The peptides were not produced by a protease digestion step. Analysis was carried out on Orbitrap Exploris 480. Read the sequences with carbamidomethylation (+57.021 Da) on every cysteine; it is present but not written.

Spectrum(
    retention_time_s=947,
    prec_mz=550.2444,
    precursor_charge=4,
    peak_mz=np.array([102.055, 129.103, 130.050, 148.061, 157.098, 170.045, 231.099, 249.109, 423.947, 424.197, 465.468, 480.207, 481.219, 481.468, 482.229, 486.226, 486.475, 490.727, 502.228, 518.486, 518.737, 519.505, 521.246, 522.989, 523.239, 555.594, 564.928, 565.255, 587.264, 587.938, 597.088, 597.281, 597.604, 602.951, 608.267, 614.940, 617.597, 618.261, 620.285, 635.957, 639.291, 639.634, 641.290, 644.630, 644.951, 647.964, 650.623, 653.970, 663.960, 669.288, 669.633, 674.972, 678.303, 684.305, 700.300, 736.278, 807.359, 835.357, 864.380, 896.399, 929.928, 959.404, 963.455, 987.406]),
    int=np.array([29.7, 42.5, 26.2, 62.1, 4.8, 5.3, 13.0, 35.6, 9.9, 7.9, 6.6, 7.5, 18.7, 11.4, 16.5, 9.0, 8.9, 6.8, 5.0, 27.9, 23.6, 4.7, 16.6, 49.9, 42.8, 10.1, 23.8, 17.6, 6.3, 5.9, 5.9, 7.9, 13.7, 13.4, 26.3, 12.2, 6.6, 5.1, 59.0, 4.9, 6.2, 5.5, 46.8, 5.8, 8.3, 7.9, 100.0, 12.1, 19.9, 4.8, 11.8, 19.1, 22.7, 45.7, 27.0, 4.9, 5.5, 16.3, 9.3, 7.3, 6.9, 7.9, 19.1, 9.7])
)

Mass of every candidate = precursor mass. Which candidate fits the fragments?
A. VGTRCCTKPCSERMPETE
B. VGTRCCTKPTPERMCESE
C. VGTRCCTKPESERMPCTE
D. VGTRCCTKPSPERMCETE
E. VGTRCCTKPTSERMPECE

Option C, VGTRCCTKPESERMPCTE.

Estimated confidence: confident, 99%
Annotated peaks:
mz,ion
650.623,b16³⁺
148.061,y1
684.305,b17³⁺
129.103,a2
249.109,y2
102.055,imm(E)
700.300,y17³⁺
130.050,y1-H2O
564.928,b14³⁺
963.455,b8
521.246,b13³⁺
482.229,b8²⁺
835.357,b7
231.099,y2-H2O
597.281,b15³⁺
807.359,a7
618.261,y10²⁺
502.228,internal ESER
157.098,b2